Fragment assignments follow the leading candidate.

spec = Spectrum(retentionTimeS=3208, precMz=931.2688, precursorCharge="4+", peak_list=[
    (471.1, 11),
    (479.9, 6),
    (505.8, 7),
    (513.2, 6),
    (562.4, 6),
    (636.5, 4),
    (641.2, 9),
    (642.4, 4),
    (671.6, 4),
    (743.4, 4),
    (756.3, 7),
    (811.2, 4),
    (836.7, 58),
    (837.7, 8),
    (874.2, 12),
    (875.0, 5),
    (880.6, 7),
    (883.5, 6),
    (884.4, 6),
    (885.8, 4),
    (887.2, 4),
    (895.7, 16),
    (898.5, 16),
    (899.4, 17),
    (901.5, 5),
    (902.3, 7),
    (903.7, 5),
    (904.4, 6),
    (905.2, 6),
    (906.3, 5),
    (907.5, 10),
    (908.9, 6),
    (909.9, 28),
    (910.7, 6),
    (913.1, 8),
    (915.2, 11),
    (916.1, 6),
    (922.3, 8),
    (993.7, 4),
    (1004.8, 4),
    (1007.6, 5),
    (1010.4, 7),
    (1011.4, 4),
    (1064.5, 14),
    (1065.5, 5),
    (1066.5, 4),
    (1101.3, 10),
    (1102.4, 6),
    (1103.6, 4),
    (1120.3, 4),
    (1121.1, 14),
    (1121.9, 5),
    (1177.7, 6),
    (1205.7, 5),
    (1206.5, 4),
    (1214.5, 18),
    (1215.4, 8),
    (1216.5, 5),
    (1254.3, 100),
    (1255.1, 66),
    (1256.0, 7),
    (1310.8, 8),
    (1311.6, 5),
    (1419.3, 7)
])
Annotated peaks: 471.1 is b7++, 513.2 is b3, 641.2 is b4, 642.4 is b4 isotope, 743.4 is y7, 756.3 is b5, 836.7 is y23+++, 874.2 is y24+++, 880.6 is y8, 884.4 is b6, 1007.6 is y18++, 1101.3 is b8, 1102.4 is b8 isotope, 1121.1 is y20++, 1205.7 is y22++, 1214.5 is b9, 1215.4 is b9 isotope, 1254.3 is y23++, 1310.8 is y24++, 1419.3 is y26++
Candidate: [TMT6plex]-AIVQDQGC[Carbamidomethyl]LPGLILFMDHPNPPVVHSALLALR isolated at M+1
Estimated probability: 90%
Chemical formula: C166[13C]4H275N44[15N]O44S2
Calculated monoisotopic mass: 3720.0211 Da
Share of listed intensity explained: 45%
Bonds covered: 12 of 31
From protein: Armadillo repeat-containing protein 1 (ARMC1, Q9NVT9)
Protein's organism: Homo sapiens

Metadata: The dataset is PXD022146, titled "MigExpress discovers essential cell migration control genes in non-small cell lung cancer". The biological material was derived from Homo sapiens. Proteins were digested with trypsin. Peptides were fragmented with CID and the spectra were recorded on Orbitrap Fusion Lumos. Low-resolution MS/MS; allow 0.5 m/z on fragment masses.